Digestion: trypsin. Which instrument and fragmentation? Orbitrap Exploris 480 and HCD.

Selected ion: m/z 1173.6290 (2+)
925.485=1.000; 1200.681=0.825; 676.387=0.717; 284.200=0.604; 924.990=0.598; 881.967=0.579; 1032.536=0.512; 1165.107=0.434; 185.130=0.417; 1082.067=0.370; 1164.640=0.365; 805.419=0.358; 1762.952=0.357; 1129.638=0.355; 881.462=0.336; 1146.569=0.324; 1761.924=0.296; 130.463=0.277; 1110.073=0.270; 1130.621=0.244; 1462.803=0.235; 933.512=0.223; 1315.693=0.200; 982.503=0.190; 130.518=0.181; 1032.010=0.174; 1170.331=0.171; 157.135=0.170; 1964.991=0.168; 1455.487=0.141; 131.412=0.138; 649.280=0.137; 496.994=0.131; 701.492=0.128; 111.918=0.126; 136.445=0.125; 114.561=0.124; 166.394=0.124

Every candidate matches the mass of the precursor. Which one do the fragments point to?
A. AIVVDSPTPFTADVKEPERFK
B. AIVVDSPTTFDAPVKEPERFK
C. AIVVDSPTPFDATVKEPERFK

Answer: B, AIVVDSPTTFDAPVKEPERFK. Matched b and y ion counts: 10 for A, 14 for B and 10 for C.

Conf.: almost certain, 99%
Peak annotations: 157.135 [a2], 185.130 [b2], 284.200 [b3], 676.387 [y5], 805.419 [y6], 881.462 [y15 2+], 881.967 [y15 2+ 13C], 924.990 [y16 2+], 925.485 [y16 2+ 13C], 933.512 [y7], 982.503 [y17 2+], 1032.010 [y18 2+], 1129.638 [y9], 1146.569 [b11], 1165.107 [precursor-NH3 2+], 1200.681 [y10], 1315.693 [y11], 1761.924 [y15]